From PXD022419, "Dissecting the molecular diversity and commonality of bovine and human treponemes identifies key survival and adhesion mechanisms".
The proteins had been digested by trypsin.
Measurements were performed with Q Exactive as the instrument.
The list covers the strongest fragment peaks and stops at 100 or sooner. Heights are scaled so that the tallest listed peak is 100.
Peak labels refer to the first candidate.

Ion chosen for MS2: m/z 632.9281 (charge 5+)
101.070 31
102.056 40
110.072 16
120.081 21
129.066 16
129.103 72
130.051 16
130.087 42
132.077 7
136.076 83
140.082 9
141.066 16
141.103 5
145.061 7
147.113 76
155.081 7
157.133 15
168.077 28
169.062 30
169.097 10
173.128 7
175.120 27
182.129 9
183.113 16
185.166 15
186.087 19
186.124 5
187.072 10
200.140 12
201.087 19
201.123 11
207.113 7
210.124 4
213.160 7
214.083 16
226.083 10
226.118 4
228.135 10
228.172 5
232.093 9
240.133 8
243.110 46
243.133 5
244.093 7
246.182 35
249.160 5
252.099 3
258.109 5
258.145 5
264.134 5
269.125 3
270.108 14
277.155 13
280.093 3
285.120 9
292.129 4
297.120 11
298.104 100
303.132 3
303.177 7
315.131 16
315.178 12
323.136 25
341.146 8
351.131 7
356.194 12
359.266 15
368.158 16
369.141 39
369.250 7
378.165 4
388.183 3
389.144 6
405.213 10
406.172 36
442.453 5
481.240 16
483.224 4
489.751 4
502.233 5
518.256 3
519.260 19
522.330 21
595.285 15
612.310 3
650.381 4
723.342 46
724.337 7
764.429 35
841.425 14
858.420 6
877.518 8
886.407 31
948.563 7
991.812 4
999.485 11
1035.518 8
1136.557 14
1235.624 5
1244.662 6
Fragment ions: 101.070 is imm(Q); 110.072 is imm(H); 145.061 is b2; 175.120 is y1; 214.083 is b3-H2O; 232.093 is b3; 243.133 is y6^3; 285.120 is b4-H2O; 303.132 is b4; 481.240 is y8-NH3^2; 489.751 is y8^2; 518.256 is y9^2; 841.425 is y7; 1035.518 is y9; 1136.557 is y10; 1235.624 is y11
ID: SGSAIVTDSGKDLPAAAGDIVVTGHNQSHSIR
Conf.: 90%
Calculated mass: 3159.5909 Da
Error: +4.2 ppm
Intensity explained: 12%
Cleavages seen: 10 of 31
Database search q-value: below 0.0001
Source protein: Cupin domain protein (FUT82_04570, A0A0B7GUV0)
Position in protein: 67-98
Order not shown by the fragments: S1-G2, I5-V21, Q27-I31
Apparently also in the isolation window: QGEALNQYLVK [z=2] - 147.113 is y1; 186.087 is b2; 246.182 is y2; 315.131 is b3; 359.266 is y3; 522.330 is y4; 764.429 is y6; 877.518 is y7